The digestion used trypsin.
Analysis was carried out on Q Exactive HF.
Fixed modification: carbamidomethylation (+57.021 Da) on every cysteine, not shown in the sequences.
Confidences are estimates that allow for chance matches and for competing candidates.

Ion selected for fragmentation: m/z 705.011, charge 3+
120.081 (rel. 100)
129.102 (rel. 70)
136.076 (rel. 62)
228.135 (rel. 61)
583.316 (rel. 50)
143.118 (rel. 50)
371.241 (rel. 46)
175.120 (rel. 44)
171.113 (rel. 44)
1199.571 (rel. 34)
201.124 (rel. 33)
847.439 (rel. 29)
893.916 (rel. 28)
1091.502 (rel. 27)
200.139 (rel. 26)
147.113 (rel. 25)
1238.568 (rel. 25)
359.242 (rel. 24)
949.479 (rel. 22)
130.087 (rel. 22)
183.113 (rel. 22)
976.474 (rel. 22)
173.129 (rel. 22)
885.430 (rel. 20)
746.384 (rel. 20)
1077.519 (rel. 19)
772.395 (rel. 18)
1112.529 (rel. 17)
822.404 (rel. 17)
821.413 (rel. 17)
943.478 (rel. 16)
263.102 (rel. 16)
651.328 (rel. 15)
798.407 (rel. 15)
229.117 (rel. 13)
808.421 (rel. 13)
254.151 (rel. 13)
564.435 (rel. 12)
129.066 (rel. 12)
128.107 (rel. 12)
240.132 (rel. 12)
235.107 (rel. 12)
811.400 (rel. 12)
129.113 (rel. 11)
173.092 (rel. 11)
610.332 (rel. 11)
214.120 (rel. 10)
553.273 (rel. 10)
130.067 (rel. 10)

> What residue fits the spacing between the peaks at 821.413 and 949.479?
For a gap of 128.066, the match is glutamine (Q), with residue mass 128.059.

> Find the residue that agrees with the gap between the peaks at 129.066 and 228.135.
The two peaks differ by 99.069; this matches valine (V), residue mass 99.068.

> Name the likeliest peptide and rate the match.
AGVVEDSQKSYQEAFDIAR (0.99)

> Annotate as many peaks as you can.
175.120 is y1; 359.242 is y3; 821.413 is y7; 949.479 is y8; 1199.571 is y10; 893.916 is y15(2+); 129.066 is b2; 228.135 is b3; 200.139 is a3; 120.081 is imm. F; 129.113 is imm. R; 136.076 is imm. Y

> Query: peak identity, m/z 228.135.
You are looking at b3 at m/z 228.135, which corresponds to the first 3 residues (AGV), charge 1+.

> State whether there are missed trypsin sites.
1 missed, following K9.

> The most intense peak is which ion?
m/z 120.081 is due to imm. F, that is, the immonium ion of phenylalanine.